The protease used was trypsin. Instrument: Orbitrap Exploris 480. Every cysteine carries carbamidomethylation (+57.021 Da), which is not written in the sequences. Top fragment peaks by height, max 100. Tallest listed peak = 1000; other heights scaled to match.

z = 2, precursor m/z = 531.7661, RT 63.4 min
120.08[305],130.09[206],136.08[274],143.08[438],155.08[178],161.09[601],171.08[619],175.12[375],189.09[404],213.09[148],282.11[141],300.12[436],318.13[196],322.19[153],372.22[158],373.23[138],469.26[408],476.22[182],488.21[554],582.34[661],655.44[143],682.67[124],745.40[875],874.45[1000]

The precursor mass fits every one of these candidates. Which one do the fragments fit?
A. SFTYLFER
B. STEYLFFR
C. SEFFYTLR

Selected: B, STEYLFFR. b and y ions matched in the spectrum: 1 for A, 8 for B and 1 for C.

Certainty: very strong
Annotation:
175.12 y(1)
322.19 y(2)
469.26 y(3)
582.34 y(4)
745.40 y(5)
874.45 y(6)
189.09 b(2)
318.13 b(3)
171.08 b(2)-H2O
300.12 b(3)-H2O
161.09 a(2)
120.08 immonium F
136.08 immonium Y